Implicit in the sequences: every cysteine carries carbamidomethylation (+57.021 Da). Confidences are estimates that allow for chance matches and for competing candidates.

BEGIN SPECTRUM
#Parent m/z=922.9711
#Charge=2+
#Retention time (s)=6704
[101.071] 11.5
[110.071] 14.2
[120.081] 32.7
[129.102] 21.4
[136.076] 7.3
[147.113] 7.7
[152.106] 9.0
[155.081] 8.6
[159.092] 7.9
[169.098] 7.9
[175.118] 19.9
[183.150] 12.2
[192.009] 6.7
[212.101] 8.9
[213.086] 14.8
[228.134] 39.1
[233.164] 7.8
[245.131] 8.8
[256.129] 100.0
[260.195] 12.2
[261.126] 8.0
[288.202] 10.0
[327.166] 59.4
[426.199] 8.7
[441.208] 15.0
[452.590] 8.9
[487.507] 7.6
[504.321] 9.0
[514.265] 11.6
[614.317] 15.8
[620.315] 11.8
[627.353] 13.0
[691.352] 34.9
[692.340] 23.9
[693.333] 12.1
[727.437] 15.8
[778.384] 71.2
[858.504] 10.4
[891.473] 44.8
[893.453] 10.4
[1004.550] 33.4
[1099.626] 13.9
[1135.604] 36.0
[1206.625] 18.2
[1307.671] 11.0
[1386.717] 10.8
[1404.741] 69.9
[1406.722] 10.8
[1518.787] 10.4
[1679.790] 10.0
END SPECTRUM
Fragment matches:
mz,ion
175.118,y1+
212.101,internal NP
228.134,a2+
245.131,internal ML
256.129,b2+
288.202,y2+
327.166,b3+
441.208,b4+
514.265,internal PTAML
620.315,y5+
627.353,internal PTAMLL
691.352,y6+
692.340,b7-H2O+
778.384,y7+
891.473,y8+
1004.550,y9+
1135.604,y10+
1206.625,y11+
1307.671,y12+
1386.717,y13-H2O+
1404.741,y13+
1518.787,y14+
Peptide call: (fo)-NIANPTAMLLSASNMLR
Confidence: 90%
Next best: none
Chemical formula: C77H133N23O25S2
Intensity explained: 67%
Bonds covered: 13 of 16
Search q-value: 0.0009
Taxon: Homo sapiens
Order not fixed by the main ion series: N1-I2, S13-M15

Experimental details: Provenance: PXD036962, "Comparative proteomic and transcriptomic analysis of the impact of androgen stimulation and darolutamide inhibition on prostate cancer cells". Species of origin: Homo sapiens. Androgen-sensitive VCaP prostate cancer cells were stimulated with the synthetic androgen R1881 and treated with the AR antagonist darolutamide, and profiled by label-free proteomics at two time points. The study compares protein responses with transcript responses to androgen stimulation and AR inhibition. Protein digestion was performed with trypsin. Fragmentation by HCD; spectra measured on Q Exactive Plus.